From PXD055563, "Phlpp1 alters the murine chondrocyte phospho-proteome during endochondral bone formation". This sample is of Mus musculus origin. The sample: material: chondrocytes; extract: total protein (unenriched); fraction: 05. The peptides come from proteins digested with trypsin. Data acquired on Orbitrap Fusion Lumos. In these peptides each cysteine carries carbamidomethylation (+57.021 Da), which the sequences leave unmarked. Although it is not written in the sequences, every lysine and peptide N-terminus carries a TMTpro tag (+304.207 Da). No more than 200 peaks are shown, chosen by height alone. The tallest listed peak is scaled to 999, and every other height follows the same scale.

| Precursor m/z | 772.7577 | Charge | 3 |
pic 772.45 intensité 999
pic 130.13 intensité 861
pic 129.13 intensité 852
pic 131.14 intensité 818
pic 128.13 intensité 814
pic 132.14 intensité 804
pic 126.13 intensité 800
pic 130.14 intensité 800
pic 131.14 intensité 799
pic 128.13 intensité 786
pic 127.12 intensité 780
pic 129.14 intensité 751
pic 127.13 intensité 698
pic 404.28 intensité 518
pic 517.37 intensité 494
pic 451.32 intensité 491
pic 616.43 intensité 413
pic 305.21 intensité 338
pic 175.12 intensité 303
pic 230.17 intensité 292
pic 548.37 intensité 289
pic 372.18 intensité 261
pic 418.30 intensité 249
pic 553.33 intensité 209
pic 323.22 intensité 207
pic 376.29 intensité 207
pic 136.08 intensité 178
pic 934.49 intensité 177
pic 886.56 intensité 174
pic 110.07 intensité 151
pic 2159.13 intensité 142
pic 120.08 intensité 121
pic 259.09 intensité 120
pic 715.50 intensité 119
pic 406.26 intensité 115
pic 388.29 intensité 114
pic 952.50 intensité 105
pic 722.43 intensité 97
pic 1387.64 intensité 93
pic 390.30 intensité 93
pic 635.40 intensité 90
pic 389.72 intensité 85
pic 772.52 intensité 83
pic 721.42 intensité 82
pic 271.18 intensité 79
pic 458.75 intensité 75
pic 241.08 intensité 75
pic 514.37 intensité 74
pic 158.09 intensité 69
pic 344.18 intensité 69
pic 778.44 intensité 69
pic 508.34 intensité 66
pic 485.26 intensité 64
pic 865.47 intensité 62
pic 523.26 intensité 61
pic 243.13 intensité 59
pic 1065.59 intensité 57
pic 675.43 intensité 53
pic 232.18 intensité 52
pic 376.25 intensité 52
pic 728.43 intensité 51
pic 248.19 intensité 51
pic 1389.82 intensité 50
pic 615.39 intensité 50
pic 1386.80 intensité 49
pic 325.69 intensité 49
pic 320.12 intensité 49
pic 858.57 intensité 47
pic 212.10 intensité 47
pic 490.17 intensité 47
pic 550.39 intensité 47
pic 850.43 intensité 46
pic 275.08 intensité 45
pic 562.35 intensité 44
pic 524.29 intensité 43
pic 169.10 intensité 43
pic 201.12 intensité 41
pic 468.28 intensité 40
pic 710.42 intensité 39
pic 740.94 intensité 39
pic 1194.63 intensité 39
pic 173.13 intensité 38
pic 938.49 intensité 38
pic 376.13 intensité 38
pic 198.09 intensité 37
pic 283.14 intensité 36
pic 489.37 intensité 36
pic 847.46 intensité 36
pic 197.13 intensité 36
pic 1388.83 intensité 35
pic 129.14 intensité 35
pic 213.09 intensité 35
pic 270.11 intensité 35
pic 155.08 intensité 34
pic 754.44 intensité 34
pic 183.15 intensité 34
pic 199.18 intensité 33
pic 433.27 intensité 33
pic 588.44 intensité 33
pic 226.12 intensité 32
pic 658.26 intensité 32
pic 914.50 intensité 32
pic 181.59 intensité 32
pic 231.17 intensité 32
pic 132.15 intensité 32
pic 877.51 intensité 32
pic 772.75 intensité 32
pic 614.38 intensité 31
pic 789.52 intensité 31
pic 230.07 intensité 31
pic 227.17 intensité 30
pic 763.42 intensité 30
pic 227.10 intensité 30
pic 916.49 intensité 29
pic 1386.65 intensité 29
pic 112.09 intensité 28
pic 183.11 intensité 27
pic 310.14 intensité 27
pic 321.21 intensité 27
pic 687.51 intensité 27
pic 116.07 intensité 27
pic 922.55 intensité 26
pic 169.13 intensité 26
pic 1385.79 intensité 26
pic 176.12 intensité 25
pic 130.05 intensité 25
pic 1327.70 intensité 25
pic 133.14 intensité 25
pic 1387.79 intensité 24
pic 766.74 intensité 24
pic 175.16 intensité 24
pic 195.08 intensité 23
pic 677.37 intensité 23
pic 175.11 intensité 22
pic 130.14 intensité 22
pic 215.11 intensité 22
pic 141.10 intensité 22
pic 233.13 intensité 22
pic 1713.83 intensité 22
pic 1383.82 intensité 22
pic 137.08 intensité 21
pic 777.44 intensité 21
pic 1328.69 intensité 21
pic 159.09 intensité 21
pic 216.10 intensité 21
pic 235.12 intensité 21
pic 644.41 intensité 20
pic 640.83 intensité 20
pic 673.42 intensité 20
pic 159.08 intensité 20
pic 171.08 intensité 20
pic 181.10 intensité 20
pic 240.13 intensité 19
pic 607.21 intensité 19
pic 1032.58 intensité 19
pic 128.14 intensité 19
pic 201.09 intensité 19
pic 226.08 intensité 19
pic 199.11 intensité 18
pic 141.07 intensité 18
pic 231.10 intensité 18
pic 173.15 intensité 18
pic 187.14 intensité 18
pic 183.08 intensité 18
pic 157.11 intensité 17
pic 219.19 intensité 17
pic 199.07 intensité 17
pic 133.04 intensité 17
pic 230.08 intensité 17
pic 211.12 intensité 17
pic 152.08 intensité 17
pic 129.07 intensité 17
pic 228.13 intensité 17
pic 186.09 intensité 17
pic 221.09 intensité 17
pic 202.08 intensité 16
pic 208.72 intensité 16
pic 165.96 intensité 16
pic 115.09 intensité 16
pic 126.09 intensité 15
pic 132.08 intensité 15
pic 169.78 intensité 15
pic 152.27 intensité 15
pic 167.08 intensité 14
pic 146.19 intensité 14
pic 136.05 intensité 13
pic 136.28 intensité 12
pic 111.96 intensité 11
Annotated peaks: 451.32: y1; 548.37: y2; 635.40: y3; 722.43: y4; 922.55: y6; 406.26: b1; 553.33: b2; 721.42: b4; 778.44: b5; 865.47: b6; 952.50: b7; 1065.59: b8; 1194.63: b9; 847.46: b6-H2O; 934.49: b7-H2O; 772.75: precursor 3+; 198.09: internal AGS-H2O; 216.10: internal AGS; 226.12: internal PAG; 372.18: internal LEE; 120.08: imm(F); 305.21: intact tag; 126.13: tag reporter; 127.12: tag reporter; 127.13: tag reporter; 128.13: tag reporter; 128.13: tag reporter; 128.14: tag reporter; 129.13: tag reporter; 129.14: tag reporter; 129.14: tag reporter; 130.13: tag reporter; 130.14: tag reporter; 130.14: tag reporter; 131.14: tag reporter; 131.14: tag reporter; 132.14: tag reporter; 132.15: tag reporter; 133.14: tag reporter
Rank 1: TFPAGSSLEEASLSSPK (very high)
Modified residues: only the fixed ones | Mass error: +0.3 ppm | Matched intensity: 58% | Cleavages seen: 13 of 16 | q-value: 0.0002 | Source protein: HEAT repeat-containing protein 6 (Heatr6, Q6P1G0) | Protein positions: 632-648 | Organism: Mus musculus | Neutral mass: 2315.251 Da